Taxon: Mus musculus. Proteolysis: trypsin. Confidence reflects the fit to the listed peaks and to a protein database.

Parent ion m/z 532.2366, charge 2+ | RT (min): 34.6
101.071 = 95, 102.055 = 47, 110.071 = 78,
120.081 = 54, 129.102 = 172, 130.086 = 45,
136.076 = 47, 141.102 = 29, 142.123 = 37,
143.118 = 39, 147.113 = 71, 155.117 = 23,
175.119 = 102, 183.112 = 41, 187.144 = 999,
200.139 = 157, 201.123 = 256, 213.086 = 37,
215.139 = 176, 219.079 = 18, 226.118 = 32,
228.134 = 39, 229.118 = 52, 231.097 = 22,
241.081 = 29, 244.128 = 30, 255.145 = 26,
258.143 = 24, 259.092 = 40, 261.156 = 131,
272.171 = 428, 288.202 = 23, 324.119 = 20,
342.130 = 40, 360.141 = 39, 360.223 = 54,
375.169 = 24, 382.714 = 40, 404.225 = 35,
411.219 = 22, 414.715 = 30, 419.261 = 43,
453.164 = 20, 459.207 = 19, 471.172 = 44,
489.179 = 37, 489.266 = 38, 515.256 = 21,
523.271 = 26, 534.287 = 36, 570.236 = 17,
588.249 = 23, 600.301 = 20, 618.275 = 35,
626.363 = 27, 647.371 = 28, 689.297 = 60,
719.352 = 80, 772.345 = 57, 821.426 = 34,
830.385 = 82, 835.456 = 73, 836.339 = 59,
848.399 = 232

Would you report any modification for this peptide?
Yes. Modification list: oxidation on M3 and carbamidomethylation on C6.

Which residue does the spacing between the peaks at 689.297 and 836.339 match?
It works out to 147.042, which fits methionine (M) with oxidation (residue mass 147.035).

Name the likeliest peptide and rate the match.
NIM(+15.99)AAC(+57.02)DPR
ID confidence: high
Alternative assignments: -

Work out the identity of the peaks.
y1 +R: 175.119
y2 +P: 272.171
y6: 689.297
y7 +M(+15.99): 836.339
b2 +NI: 228.134
b3 +M(+15.99): 375.169
y2-NH3: 255.145
y7-CH4SO: 772.345
a2: 200.139

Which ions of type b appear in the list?
b2 and b3.